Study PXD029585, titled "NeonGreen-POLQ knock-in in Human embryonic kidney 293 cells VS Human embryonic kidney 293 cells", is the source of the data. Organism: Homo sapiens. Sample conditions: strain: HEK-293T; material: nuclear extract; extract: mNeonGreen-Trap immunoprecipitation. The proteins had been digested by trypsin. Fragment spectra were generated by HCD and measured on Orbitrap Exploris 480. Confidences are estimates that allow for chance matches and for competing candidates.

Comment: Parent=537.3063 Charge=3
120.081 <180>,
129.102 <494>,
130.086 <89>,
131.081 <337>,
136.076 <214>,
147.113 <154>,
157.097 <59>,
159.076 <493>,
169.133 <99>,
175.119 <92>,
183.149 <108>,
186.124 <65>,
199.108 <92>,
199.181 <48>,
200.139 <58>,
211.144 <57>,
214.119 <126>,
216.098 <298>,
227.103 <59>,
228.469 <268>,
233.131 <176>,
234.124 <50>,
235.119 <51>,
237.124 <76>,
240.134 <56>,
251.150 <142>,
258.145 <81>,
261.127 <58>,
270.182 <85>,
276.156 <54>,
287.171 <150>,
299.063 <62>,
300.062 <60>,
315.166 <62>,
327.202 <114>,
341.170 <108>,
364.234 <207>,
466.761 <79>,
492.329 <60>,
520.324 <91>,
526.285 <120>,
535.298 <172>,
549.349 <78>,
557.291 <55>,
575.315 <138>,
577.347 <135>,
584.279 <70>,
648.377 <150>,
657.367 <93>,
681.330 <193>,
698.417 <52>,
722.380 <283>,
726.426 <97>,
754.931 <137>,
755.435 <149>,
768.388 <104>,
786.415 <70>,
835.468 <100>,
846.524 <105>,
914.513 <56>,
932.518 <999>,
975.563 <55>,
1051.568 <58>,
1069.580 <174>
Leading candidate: TGGVLLHPIFGGGKEK (very high, 99%)
Monoisotopic mass: 1608.8988 Da; Mass error: -1.1 ppm; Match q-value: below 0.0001; Measured neutral mass: 1608.897 Da; Residues whose order the peaks leave open: G11-K14
Labelled peaks:
m/z 120.081: imm F
m/z 129.102: y1-H2O
m/z 130.086: y1-NH3
m/z 131.081: a2
m/z 147.113: y1
m/z 157.097: internal GV
m/z 159.076: b2
m/z 183.149: internal PI-CO
m/z 186.124: internal GK
m/z 211.144: internal PI
m/z 214.119: internal GGV
m/z 216.098: b3
m/z 235.119: internal HP
m/z 251.150: internal LH
m/z 258.145: y2-H2O
m/z 270.182: internal GVL
m/z 276.156: y2
m/z 287.171: a4
m/z 315.166: b4
m/z 327.202: internal GGVL
m/z 364.234: internal LLH
m/z 466.761: y9++
m/z 526.285: y10-H2O++
m/z 535.298: y10++
m/z 575.315: y6
m/z 648.377: y12++
m/z 722.380: y7
m/z 726.426: y14++
m/z 754.931: y15++
m/z 755.435: y15++ iso1
m/z 835.468: y8
m/z 914.513: y9-H2O
m/z 932.518: y9
m/z 1051.568: y10-H2O
m/z 1069.580: y10